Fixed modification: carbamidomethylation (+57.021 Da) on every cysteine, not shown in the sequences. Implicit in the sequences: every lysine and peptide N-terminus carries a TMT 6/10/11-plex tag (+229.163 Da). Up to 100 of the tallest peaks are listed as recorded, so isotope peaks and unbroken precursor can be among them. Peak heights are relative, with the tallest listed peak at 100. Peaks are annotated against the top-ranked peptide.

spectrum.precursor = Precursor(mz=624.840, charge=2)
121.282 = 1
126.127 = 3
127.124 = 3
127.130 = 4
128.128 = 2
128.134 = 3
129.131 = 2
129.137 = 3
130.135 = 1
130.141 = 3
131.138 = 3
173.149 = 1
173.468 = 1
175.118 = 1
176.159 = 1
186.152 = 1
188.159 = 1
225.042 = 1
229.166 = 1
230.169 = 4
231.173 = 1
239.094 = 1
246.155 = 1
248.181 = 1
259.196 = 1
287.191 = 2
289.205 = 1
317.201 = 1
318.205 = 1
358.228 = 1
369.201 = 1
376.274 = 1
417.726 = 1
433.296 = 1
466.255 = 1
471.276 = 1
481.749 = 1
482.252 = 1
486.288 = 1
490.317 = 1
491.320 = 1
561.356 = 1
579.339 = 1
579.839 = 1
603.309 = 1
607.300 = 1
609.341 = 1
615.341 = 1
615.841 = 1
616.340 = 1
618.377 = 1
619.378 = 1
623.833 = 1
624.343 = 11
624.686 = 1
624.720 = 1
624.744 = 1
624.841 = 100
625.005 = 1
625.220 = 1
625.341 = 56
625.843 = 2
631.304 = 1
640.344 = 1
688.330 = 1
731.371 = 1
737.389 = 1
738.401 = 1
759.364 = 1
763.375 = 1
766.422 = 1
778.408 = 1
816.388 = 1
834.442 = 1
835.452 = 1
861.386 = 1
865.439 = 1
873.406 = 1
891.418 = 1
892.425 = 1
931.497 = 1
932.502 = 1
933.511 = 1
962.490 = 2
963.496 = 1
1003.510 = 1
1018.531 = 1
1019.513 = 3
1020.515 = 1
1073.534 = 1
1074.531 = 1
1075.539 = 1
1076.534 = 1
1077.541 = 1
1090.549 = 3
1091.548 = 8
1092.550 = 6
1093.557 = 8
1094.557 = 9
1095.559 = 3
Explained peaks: 126.127 = reporter, 127.124 = reporter, 127.130 = reporter, 128.128 = reporter, 128.134 = reporter, 129.131 = reporter, 129.137 = reporter, 130.135 = reporter, 130.141 = reporter, 131.138 = reporter, 230.169 = intact tag, 231.173 = intact tag iso1, 259.196 = a1, 287.191 = b1, 376.274 = y1, 433.296 = y2, 471.276 = b3, 481.749 = y8++, 482.252 = y8++ iso1, 490.317 = y3, 491.320 = y3 iso1, 561.356 = y4, 603.309 = a4, 615.841 = prec-H2O++, 616.340 = prec-H2O++ iso1, 618.377 = y5, 619.378 = y5 iso1, 624.841 = prec++, 625.341 = prec++ iso1, 625.843 = prec++ iso2, 631.304 = b4, 688.330 = b5, 731.371 = a6, 759.364 = b6, 778.408 = y6, 816.388 = b7, 865.439 = y7, 873.406 = b8, 962.490 = y8, 963.496 = y8 iso1
Putative peptide: GPSCGAGGK, very strong
Modifications: only the fixed ones
Elemental formula: C46[13C]8H91N13[15N]2O16S
Calculated mass: 1247.6698 Da
Share of listed intensity explained: 74%
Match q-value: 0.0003
Source protein: Proteasome subunit alpha type (CTHT_0059300, G0SD84)
Organism: Chaetomium thermophilum
Observed mass: 1247.665 Da
Further peaks fit a co-eluting peptide: SPPPPPPSSR (2+, m/z 624.35): 175.118 = y1, 640.344 = y6, 737.389 = y7, 834.442 = y8, 931.497 = y9

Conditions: Sampled organism(s): Thermochaetoides thermophila. Experimental condition: strain: CGMCC 3.17990; material: mycelium; medium: CCM medium; time: 3 days growth; temperature: 30, 50 and 55 °C mixed in one TMT set; fraction: 8. Protein digestion was performed with trypsin. Fragmentation: HCD; instrument: Q Exactive Plus.